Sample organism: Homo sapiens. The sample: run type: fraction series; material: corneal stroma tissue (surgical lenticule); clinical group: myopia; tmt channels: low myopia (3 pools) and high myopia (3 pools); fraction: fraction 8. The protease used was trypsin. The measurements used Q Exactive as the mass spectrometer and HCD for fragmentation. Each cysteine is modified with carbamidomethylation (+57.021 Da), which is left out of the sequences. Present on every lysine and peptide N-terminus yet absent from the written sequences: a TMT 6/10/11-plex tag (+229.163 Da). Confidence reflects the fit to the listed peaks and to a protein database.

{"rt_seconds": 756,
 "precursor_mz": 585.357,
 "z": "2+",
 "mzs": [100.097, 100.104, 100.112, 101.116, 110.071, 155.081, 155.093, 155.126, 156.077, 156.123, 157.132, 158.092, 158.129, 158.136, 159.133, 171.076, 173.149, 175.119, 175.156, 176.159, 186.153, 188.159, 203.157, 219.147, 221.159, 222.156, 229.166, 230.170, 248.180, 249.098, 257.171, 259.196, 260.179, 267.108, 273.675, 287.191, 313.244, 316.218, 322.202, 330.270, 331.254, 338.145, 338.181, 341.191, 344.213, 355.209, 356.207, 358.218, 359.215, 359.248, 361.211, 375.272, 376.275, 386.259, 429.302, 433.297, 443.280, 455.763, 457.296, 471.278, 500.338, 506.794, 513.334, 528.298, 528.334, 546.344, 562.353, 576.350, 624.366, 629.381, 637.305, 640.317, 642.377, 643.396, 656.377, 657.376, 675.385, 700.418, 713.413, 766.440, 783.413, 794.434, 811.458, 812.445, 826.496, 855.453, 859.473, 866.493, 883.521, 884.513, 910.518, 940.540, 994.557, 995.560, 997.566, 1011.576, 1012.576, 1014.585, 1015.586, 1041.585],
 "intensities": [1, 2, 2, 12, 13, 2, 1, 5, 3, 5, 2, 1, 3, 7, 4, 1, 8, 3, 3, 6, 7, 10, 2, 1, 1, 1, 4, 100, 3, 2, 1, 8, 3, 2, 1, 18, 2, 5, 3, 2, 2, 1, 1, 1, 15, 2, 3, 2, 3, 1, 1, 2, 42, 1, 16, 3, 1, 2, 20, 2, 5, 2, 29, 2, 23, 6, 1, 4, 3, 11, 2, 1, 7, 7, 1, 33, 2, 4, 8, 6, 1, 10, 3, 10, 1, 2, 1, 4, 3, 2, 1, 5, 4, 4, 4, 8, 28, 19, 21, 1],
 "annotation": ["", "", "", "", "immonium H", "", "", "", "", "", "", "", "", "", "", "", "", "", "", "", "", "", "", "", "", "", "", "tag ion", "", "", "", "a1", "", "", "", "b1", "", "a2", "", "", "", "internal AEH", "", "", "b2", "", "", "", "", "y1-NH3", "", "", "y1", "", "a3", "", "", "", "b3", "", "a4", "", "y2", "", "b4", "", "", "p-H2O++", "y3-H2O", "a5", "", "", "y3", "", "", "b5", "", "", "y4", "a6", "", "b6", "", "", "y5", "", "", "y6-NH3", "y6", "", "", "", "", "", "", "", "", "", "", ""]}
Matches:
1. GGLAEHK [high]
Chemical formula: C46[13C]8H90N12[15N]2O14 | Calculated mass: 1168.6970 Da | Share of listed intensity explained: 58% | Backbone bonds with an ion: 6 of 6 | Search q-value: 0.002 | Source protein: Decorin (DCN, P07585) | Observed mass: 1168.699 Da | Cleavage: one end was not made by the enzyme